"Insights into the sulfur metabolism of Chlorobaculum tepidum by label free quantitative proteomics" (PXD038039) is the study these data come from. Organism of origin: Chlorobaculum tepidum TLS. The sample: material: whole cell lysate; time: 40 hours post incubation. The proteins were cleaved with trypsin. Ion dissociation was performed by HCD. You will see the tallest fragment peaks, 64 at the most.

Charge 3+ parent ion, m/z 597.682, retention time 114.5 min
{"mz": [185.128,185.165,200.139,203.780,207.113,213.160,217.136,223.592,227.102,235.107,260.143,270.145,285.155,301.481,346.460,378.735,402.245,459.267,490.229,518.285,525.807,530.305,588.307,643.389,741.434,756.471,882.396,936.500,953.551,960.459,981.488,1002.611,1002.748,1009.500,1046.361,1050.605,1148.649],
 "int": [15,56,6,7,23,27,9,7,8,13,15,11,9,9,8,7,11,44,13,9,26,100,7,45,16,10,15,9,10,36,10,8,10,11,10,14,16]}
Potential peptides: {"VLMKPATPGT(-18.01)GLIAGGAVR": "low, 40%"}
Observed mass: 1790.024 Da
Identified fragments: 402.245 -> y4, 459.267 -> y5, 530.305 -> y6, 643.389 -> y7, 756.471 -> y8, 953.551 -> y11, 1050.605 -> y12, 525.807 -> y12++, 213.160 -> b2, 741.434 -> b7, 518.285 -> b11++, 1148.649 -> b12, 185.165 -> a2, 185.128 -> IA internal, 260.143 -> MK internal, 270.145 -> PAT internal, 285.155 -> GGAV internal